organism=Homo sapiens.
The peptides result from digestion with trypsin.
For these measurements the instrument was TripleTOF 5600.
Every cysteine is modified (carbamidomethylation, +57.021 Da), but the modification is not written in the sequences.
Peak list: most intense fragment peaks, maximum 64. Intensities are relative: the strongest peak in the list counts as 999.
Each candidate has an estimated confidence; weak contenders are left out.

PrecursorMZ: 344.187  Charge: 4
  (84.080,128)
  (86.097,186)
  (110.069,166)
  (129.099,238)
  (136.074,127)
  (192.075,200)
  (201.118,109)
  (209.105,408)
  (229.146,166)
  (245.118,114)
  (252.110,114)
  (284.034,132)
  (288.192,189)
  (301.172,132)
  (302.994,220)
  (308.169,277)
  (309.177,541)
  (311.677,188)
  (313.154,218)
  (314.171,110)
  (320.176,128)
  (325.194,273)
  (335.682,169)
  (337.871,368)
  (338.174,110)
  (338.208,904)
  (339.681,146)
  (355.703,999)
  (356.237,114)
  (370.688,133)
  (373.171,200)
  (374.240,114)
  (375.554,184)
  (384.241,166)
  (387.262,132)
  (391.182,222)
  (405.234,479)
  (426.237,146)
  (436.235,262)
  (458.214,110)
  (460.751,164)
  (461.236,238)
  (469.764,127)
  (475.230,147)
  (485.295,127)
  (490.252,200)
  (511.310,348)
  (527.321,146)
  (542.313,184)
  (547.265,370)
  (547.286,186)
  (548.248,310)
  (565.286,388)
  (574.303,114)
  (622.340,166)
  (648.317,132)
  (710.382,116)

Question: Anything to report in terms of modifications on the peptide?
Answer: Negative.

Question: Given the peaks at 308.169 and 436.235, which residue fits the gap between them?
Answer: The two peaks differ by 128.066; this matches glutamine (Q), residue mass 128.059.

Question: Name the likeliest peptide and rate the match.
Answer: AHVQEVAQHNLK
Assignment confidence: firm, 99%

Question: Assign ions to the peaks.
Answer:
imm K-NH3: 84.080
imm L/I: 86.097
imm H: 110.069
b2: 209.105
b3: 308.169
y5²⁺: 320.176
prec-H2O⁴⁺: 339.681
y6²⁺: 355.703
y3: 374.240
y7²⁺: 405.234
b4: 436.235
y8-H2O²⁺: 460.751
y8-NH3²⁺: 461.236
y8²⁺: 469.764
b5-H2O: 547.265
b5-NH3: 548.248
y10-H2O²⁺: 574.303
y5-NH3: 622.340
y6: 710.382

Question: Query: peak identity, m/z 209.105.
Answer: Identity of m/z 209.105: b2 - the first 2 residues (AH), charge 1+.

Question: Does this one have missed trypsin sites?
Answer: The peptide contains none.